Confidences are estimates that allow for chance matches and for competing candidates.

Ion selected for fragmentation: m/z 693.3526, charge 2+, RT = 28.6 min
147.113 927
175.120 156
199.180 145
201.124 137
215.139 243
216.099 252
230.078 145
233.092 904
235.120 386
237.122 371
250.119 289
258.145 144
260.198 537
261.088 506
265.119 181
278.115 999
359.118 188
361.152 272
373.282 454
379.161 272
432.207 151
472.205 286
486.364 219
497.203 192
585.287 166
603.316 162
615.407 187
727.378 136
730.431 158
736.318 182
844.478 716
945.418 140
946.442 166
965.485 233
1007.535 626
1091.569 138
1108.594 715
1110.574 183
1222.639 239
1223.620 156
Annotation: 147.113 [y1]; 260.198 [y2]; 373.282 [y3]; 486.364 [y4]; 615.407 [y5]; 730.431 [y6]; 844.478 [y7]; 1007.535 [y8]; 1108.594 [y9]; 1222.639 [y10]; 278.115 [b2]; 379.161 [b3]; 1091.569 [y9-NH3]; 603.316 [y10-NH3(2+)]; 261.088 [b2-NH3]; 361.152 [b3-H2O]; 250.119 [a2]; 216.099 [int(NT)]; 230.078 [int(ND)]; 237.122 [int(TY-CO)]; 265.119 [int(TY)]; 359.118 [int(NDE)]; 472.205 [int(NDEI)]
Peptide: YNTYNDEILLK, almost certain
Chemical formula: C63H96N14O21 | Precursor error: +2.3 ppm | Intensity explained: 70% | Cleavages seen: 10 of 10 | Order taken from the database: none

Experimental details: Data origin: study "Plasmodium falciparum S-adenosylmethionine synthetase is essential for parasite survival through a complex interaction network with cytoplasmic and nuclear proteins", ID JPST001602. Recorded for this sample: organism: Plasmodium falciparum; strain: NF54; extract: streptavidin pull-down of biotinylated proteins; method: nanoLC-MS/MS Orbitrap Exploris 480 DDA positive mode. The enzyme used for digestion was trypsin. Fragmented by HCD.